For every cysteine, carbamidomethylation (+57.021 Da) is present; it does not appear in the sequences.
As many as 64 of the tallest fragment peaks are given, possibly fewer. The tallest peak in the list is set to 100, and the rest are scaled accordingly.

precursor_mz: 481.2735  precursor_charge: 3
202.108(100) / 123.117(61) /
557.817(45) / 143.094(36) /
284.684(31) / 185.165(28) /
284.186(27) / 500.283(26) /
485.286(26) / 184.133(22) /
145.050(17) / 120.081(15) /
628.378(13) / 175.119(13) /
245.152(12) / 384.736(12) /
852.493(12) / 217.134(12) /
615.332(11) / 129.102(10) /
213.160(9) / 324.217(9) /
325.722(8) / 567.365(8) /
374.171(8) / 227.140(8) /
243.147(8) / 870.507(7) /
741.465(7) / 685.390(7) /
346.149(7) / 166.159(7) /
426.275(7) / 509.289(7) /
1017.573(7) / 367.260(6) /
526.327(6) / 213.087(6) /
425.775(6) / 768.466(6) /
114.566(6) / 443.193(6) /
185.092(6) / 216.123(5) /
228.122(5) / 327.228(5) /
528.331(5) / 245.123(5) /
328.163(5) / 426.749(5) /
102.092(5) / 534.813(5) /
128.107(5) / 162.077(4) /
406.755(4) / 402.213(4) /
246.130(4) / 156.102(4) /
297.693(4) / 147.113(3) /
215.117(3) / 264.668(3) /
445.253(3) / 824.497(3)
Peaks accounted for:
y1+: 175.119
y4+: 500.283
y5+: 628.378
y6+: 741.465
y7+: 870.507
y8+: 1017.573
y8++: 509.289
y9++: 557.817
y10++: 615.332
b2+: 213.160
y7-H2O+: 852.493
y7-H2O++: 426.749
a2+: 185.165
int. PFT[Formyl]: 374.171
imm(F): 120.081
Candidate peptides:
#1 VLDPFT[Formyl]IKPLDR, probability 90%
Molecular formula: C67H108N16O19 | Share of listed intensity explained: 27% | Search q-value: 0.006 | Taxon: Mus musculus | Measured neutral mass: 1440.799 Da | Residues the ladder does not order: V1-L2, P9-D11

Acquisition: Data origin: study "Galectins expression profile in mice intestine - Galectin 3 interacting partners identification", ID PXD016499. Taxonomy: Mus musculus. Proteins were cut into peptides with trypsin. The experiment used HCD for fragmentation.